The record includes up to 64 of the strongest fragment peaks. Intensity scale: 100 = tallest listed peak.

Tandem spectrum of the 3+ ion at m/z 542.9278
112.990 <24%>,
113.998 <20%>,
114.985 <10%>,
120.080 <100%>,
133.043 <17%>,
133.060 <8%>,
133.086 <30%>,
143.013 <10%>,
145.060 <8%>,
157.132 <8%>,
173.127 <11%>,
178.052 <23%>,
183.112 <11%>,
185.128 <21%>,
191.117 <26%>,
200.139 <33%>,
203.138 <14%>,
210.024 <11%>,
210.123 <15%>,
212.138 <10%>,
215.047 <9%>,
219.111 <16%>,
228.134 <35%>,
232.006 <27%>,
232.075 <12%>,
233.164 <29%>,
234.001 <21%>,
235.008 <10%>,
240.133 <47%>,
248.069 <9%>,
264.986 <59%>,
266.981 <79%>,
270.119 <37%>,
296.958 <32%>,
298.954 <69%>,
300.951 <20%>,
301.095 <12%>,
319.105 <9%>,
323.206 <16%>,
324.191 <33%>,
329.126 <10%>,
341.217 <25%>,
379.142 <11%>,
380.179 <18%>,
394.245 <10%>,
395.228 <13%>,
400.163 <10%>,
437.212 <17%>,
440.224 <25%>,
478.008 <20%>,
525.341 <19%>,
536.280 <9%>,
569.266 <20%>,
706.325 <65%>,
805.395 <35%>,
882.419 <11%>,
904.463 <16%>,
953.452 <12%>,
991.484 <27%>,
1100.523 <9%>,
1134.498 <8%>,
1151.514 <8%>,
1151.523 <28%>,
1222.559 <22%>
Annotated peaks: y1 +N (133.060) | y2 +H (270.119) | y4 +GL (440.224) | y5 +E (569.266) | y6 +H (706.325) | y7 +V (805.395) | y8 +V (904.463) | y9 +S (991.484) | y10 +C[Carbamidomethyl] (1151.523) | y11 +A (1222.559) | b2 +GS (145.060) | y10-NH3 (1134.498) | b3-H2O (240.133) | int(AC[Carbamidomethyl]S-H2O) (301.095) | int(AC[Carbamidomethyl]S) (319.105) | int(FAC[Carbamidomethyl]) (379.142) | int(HEGL) (437.212) | imm F (120.080) | imm C(cam) (133.043)
Top hit: GSLFAC[Carbamidomethyl]SVVHEGLHN
Reliability: 99%
Elemental formula: C70H107N21O22S | Calculated monoisotopic mass: 1625.7620 Da | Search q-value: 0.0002

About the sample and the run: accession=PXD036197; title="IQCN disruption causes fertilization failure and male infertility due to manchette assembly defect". This sample is of Mus musculus origin. Experimental condition: strain: C57BL/6J; material: testis; time: 8 weeks of age; extract: calmodulin immunoprecipitation eluate. Digestion enzyme: trypsin. Acquired on Q Exactive HF. Charge deconvolution was applied to those fragments whose charge was readable.